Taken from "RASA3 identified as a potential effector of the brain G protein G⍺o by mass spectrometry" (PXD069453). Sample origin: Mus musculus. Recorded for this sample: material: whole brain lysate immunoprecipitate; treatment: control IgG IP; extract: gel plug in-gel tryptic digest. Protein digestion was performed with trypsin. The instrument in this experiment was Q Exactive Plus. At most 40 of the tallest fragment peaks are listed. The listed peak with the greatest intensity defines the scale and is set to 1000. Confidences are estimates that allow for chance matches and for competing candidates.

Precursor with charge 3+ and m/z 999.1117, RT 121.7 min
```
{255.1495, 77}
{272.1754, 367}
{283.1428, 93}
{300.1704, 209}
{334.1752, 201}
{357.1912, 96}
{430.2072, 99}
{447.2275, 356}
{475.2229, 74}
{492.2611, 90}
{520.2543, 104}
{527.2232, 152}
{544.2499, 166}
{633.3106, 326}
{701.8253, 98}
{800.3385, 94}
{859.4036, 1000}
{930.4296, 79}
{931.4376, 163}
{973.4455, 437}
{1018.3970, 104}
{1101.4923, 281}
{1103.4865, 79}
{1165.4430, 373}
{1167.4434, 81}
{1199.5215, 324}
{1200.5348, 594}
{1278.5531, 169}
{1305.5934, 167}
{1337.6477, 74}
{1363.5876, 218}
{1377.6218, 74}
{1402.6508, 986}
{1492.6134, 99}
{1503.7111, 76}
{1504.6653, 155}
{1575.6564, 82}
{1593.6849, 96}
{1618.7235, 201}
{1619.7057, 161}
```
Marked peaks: 447.2275 = y5 | 633.3106 = y6 | 859.4036 = y8 | 430.2072 = y8^2+ | 973.4455 = y9 | 1101.4923 = y10 | 1305.5934 = y12 | 1402.6508 = y13 | 701.8253 = y13^2+ | 1503.7111 = y14 | 1618.7235 = y15 | 527.2232 = b5 | 800.3385 = b7 | 1018.3970 = b9 | 1165.4430 = b10 | 1278.5531 = b11 | 1377.6218 = b12 | 1492.6134 = b13 | 1593.6849 = b14 | 1575.6564 = b14-H2O | 475.2229 = internal M(ox)IVD | 544.2499 = internal PGFQN
Candidate: SSQHSLC(cam)SMM(ox)IVDTPGFQNPEWGGSAR
Est. probability: 80%
Other candidates: SSQHSLC(cam)SM(ox)MIVDTPGFQNPEWGGSAR (confidence 15%)
Source protein: Unconventional myosin-XVIIIa (Myo18a, Q9JMH9) | Position in protein: 775-801 | Organism: Mus musculus | Measured neutral mass: 2994.313 Da